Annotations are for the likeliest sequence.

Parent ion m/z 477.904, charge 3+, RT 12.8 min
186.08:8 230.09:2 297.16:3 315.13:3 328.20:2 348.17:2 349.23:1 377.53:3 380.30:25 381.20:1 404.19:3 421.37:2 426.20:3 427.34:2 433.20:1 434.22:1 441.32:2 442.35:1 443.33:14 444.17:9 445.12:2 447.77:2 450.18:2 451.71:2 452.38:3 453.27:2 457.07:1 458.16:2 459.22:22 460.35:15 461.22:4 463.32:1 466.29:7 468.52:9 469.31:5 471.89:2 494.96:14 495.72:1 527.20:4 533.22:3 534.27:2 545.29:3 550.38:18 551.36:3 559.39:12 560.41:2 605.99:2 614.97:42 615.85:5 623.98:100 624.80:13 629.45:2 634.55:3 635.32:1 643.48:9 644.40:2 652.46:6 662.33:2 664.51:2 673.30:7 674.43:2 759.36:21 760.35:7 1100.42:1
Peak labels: 404.19: y4 | 533.22: y5 +E | 662.33: y6 +E | 759.36: y7 +P | 380.30: y7(2+) | 494.96: y9(2+) +TK | 559.39: y10(2+) +E | 623.98: y11(2+) +E | 459.22: y12(3+) +K | 186.08: b2 +GK | 545.29: b5 +EET | 673.30: b6 +K | 450.18: b8(2+) +PE | 643.48: b12(2+) | 614.97: y11-H2O(2+) | 297.16: b3-H2O | 426.20: b4-H2O | 527.20: b5-H2O | 328.20: b6-H2O(2+) | 550.38: b10(2+) or y10-H2O(2+) | 534.27: y5 M+1 | 674.43: b6 M+1 | 760.35: y7 M+1
Peptide candidates:
1. GKEETKPEEAGEK - 99%
Calculated mass: 1430.6889 Da
Intensity explained: 68%
Bond coverage: 10 of 12
Protein's organism: Butyrivibrio fibrisolvens

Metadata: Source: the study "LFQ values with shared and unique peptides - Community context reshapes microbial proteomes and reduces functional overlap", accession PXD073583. The sample: medium: YCFA medium. The proteins underwent trypsin digestion. Fragmented by CID. Expect fragment mass errors of up to 0.5 m/z.